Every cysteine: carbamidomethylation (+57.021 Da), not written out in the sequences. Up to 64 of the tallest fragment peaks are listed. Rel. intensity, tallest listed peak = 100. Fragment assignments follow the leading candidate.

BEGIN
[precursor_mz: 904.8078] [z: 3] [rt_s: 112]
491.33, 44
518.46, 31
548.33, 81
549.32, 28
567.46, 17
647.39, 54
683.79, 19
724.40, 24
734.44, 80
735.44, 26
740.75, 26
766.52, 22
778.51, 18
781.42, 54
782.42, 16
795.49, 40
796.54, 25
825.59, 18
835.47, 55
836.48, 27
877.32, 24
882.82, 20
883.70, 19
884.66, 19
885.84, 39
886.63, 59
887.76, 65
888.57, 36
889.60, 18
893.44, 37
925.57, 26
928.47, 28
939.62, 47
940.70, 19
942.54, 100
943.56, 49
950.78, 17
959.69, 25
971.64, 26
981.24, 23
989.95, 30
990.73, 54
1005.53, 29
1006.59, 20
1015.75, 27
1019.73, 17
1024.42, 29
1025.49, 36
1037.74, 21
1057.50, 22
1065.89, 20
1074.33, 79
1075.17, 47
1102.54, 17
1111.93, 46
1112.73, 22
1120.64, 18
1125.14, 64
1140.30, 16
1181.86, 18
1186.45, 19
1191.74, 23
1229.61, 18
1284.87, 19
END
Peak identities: 491.33 -> y5+, 548.33 -> y6+ +G, 647.39 -> y7+ +V, 734.44 -> y8+ +S, 835.47 -> y9+ +T, 1005.53 -> y11+ +GL, 1120.64 -> y12+ +D, 885.84 -> y19++, 959.69 -> y20++ +F, 795.49 -> b7+, 942.54 -> b8+ +F, 740.75 -> b14++, 939.62 -> b18++, 989.95 -> b19++ +T, 1111.93 -> b22++ +SVG, 1140.30 -> b23++ +G, 925.57 -> b8-NH3+, 981.24 -> b19-H2O++, 1074.33 -> b21-H2O++, 1102.54 -> y12-H2O+ or b22-H2O++, 549.32 -> y6+ isotope, 735.44 -> y8+ isotope, 796.54 -> b7+ isotope, 836.48 -> y9+ isotope, 943.56 -> b8+ isotope, 1006.59 -> y11+ isotope
Likeliest peptide: QISPQQLFPGAQAIIDGLTSVGGDTAK
Certainty: 90%
Mods: none | Elemental formula: C119H194N32O40 | Calculated monoisotopic mass: 2711.4130 Da | Mass error: -4.2 ppm | Backbone bonds with an ion: 11 of 26 | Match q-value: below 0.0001 | Observed mass: 2711.402 Da | Order taken from the database: Q1-L7, P9-I14, G17-L18, D24-K27

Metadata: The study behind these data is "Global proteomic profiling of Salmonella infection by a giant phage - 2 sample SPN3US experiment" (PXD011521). The peptides result from digestion with trypsin. Spectrometer: LTQ Orbitrap Velos. Fragment m/z values are accurate only to about 0.5.